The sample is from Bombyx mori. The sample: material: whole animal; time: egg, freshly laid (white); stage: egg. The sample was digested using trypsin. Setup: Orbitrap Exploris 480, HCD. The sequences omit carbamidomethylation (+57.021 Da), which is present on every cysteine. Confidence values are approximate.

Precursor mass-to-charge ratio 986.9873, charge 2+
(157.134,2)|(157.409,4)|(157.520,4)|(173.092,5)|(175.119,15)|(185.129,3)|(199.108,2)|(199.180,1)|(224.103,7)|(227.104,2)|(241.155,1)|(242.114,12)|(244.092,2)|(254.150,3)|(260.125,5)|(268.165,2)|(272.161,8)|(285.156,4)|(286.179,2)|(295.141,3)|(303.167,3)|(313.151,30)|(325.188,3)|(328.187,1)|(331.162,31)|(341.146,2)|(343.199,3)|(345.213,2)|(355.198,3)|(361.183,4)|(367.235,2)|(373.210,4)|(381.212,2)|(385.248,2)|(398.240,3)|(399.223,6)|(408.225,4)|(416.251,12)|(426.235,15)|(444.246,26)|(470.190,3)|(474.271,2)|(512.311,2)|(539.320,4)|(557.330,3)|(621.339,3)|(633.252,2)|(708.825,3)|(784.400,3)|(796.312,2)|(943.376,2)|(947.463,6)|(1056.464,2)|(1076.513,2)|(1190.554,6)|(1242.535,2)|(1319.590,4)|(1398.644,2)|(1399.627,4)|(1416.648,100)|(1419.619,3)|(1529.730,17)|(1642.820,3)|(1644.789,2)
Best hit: ATSAIIPENEYYFIADR, probability 0.99
Theoretical neutral mass: 1971.9578 Da
Precursor error: +1.1 ppm
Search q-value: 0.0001
Peak assignments:
(157.134,2) internal AI-28|(157.409,4) ?|(157.520,4) ?|(173.092,5) b2|(175.119,15) y1|(185.129,3) internal AI|(199.108,2) internal PE-28|(199.180,1) ?|(224.103,7) ?|(227.104,2) internal PE|(241.155,1) ?|(242.114,12) b3-18|(244.092,2) internal EN|(254.150,3) internal SAI-18|(260.125,5) b3|(268.165,2) ?|(272.161,8) internal SAI|(285.156,4) ?|(286.179,2) ?|(295.141,3) ?|(303.167,3) a4|(313.151,30) b4-18|(325.188,3) ?|(328.187,1) ?|(331.162,31) b4|(341.146,2) internal PEN|(343.199,3) ?|(345.213,2) ?|(355.198,3) ?|(361.183,4) y3|(367.235,2) ?|(373.210,4) internal TSAI|(381.212,2) ?|(385.248,2) internal SAII|(398.240,3) ?|(399.223,6) ?|(408.225,4) ?|(416.251,12) a5|(426.235,15) b5-18|(444.246,26) b5|(470.190,3) internal PENE|(474.271,2) y4|(512.311,2) ?|(539.320,4) b6-18|(557.330,3) b6|(621.339,3) y5|(633.252,2) internal PENEY|(708.825,3) y11^2|(784.400,3) y6|(796.312,2) internal PENEYY|(943.376,2) ?|(947.463,6) y7|(1056.464,2) ?|(1076.513,2) y8|(1190.554,6) y9|(1242.535,2) ?|(1319.590,4) y10|(1398.644,2) y11-18|(1399.627,4) y11-17|(1416.648,100) y11|(1419.619,3) ?|(1529.730,17) y12|(1642.820,3) y13|(1644.789,2) ?